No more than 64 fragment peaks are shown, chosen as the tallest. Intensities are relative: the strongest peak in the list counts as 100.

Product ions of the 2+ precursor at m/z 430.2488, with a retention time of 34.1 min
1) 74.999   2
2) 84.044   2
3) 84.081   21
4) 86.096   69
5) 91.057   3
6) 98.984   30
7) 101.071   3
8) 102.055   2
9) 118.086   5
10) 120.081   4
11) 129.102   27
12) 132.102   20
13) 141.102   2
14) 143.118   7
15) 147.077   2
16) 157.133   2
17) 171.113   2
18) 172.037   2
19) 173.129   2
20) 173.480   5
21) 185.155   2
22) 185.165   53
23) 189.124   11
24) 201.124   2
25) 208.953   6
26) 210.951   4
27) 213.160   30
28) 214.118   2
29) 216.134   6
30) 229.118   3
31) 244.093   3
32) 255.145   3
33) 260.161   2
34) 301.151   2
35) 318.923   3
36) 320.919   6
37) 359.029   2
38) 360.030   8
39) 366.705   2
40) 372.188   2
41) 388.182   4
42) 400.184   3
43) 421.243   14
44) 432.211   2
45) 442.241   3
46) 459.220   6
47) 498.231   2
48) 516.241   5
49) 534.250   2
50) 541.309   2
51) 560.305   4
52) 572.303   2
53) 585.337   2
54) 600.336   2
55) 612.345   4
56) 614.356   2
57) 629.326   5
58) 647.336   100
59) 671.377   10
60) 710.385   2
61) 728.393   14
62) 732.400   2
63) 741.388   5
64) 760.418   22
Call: VLSKGDAGL
Confidence in the match: 99%
Mods: none | Calculated monoisotopic mass: 858.4811 Da | Error: +2.3 ppm | Share of listed intensity explained: 70% | Backbone bonds with an ion: 7 of 8 | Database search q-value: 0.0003 | Species: Homo sapiens | Neutral mass: 858.483 Da | Residues the ladder does not order: G5-D6
Interpreted peaks: 647.336 y7, 86.096 imm. L/I, 185.165 a2, 213.160 b2, 760.418 y8, 84.081 imm. K-NH3, 132.102 y1, 421.243 p-H2O++, 728.393 b8, 189.124 y2, 671.377 b7, 216.134 int SK, 629.326 y7-H2O, 388.182 int SKGD, 560.305 y6, 244.093 int GDA, 710.385 b8-H2O, 372.188 int KGDA, 201.124 int LS, 173.129 int LS-CO, 171.113 y2-H2O, 260.161 y3, 301.151 int KGD, 432.211 y5, 600.336 b6

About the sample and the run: Derived from Homo sapiens. Conditions of this sample: run type: fraction series; strain: SK-N-MC expressing HLA-A*02:01; material: cells; health: Ewing sarcoma; treatment: interferon gamma; dose: 100 IU/mL; time: 24 h; extract: HLA class I peptides (bb7.2 immunoprecipitation); fraction: 2. Enzyme field: none; sample not digested. Acquisition: HCD on Orbitrap Fusion.